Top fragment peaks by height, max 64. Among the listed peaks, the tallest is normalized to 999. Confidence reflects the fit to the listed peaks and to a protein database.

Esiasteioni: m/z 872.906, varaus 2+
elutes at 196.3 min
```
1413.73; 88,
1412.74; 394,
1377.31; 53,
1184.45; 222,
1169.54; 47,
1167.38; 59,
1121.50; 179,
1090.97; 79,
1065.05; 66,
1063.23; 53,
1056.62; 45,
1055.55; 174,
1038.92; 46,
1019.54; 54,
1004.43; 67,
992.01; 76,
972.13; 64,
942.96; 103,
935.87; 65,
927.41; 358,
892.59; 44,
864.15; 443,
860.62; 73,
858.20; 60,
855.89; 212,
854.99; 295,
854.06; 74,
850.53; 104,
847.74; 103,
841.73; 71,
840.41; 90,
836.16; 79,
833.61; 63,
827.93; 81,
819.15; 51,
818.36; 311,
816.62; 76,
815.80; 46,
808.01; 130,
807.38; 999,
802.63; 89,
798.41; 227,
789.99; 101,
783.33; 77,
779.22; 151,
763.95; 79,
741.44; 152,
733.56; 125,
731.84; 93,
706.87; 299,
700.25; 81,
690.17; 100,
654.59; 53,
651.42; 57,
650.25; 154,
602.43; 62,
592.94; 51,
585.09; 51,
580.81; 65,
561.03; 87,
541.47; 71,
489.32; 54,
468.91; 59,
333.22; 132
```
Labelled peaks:
mz,ion
864.15,precursor-H2O(2+)
1412.74,b10
927.41,b6
818.36,y7
1184.45,b8
1055.55,b7
741.44,b4
333.22,y3
690.17,y6
1413.73,b10 isotope
561.03,y5
1004.43,y9
1167.38,b8-NH3
1056.62,b7 isotope
Call: [TMT6plex]-M[Oxidation]GFC[Carbamidomethyl]SVQEDINSL [0.99]
Mods: a TMT 6/10/11-plex tag on the N-terminus, oxidation on M1 and carbamidomethylation on C4
Molecular formula: C70[13C]4H118N17[15N]O26S2
Monoisotopic mass: 1743.8011 Da
Intensity explained: 32%
Cleavages seen: 5 of 12
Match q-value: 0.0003
Taxon: Rattus norvegicus
Measured neutral mass: 1743.797 Da
Residues whose order the peaks leave open: M1-C4, S5-V6, D9-I10, N11-L13

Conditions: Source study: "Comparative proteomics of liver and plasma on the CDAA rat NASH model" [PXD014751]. Source organism: Rattus norvegicus. Rats were fed a choline-deficient L-amino acid-defined (CDAA) diet with cholesterol to induce NASH or a choline-supplemented (CSAA) control diet, and liver and plasma were profiled by TMT proteomics at 12 weeks to find fibrosis-predictive plasma biomarkers. Healthy and diseased animals were distributed equally across TMT plexes, and the results were integrated with liver RNA-Seq and histology. Sample conditions: strain: Han Wistar (RjHan:WI); time: 12 weeks on diet; diet: CDAA and CSAA animals mixed in one TMT plex. For digestion, trypsin was used. Acquired on Orbitrap Fusion Lumos with CID. Fragments were measured at unit resolution, so match them within 0.5 m/z.